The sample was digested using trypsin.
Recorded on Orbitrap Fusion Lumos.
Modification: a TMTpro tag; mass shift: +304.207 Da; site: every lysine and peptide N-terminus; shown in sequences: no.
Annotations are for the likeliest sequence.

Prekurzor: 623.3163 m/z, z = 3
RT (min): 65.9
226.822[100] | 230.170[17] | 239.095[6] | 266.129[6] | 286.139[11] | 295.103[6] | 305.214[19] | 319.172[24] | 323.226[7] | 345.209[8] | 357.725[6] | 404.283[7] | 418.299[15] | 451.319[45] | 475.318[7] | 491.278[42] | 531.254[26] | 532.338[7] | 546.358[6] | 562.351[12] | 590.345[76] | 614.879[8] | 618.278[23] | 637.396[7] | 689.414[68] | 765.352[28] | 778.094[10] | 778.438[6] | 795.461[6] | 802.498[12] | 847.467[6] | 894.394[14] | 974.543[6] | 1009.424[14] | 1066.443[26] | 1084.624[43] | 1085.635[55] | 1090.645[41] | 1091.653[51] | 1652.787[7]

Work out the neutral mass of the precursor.
1866.927 Da, obtained as 3 × (m/z − 1.00728).

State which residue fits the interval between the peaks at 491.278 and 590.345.
Spacing 99.067 -> valine (V), residue mass 99.068.

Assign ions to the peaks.
m/z 319.172: y3
m/z 531.254: y5
m/z 266.129: y5^2
m/z 618.278: y6
m/z 765.352: y7
m/z 894.394: y8
m/z 1009.424: y9
m/z 1066.443: y10
m/z 491.278: b2
m/z 590.345: b3
m/z 689.414: b4
m/z 802.498: b5
m/z 974.543: b7
m/z 562.351: a3
m/z 286.139: internal LGD
m/z 305.214: whole tag

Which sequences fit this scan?
GEVVLGDEFSPDGSR - 0.99

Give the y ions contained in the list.
y3, y5, y6, y7, y8, y9 and y10.

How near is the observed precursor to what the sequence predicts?
Error in ppm: -0.7 (calculated m/z 623.3167).

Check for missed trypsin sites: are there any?
The peptide contains none.